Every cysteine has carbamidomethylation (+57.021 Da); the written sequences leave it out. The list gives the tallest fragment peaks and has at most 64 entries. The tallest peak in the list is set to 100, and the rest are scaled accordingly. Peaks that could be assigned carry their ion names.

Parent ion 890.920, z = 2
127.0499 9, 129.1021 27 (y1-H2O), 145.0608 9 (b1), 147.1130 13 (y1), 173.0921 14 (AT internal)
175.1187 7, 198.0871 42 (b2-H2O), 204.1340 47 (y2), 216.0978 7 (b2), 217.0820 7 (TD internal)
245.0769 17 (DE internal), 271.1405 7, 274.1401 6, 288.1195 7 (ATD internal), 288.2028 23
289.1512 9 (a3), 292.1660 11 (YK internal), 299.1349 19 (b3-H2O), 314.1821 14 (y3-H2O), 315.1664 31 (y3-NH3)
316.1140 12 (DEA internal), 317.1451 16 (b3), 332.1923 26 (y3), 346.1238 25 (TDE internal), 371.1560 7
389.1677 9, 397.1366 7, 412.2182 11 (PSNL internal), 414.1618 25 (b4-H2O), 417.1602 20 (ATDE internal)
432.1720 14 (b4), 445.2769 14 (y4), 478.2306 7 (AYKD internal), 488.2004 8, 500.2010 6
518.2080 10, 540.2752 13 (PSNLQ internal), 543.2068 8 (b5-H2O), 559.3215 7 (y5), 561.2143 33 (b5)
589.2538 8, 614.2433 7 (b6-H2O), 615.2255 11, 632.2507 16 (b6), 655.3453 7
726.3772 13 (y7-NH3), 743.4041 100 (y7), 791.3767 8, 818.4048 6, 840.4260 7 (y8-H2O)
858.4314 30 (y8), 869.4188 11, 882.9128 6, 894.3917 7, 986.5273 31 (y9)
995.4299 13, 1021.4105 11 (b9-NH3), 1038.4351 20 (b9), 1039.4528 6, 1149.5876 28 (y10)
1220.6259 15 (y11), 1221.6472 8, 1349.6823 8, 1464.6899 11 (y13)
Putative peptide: (+43.01)-TATDEAYKDPSNLQGK
Probability: 0.99
Intensity explained: 80%
Bond coverage: 14 of 15
From protein: Spectrin alpha chain, non-erythrocytic 1 (SPTAN1, Q13813)
Organism: Homo sapiens
Precursor neutral mass: 1779.825 Da

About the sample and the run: Species: Homo sapiens. Enzyme used for proteolysis: trypsin. Fragmentation technique: HCD.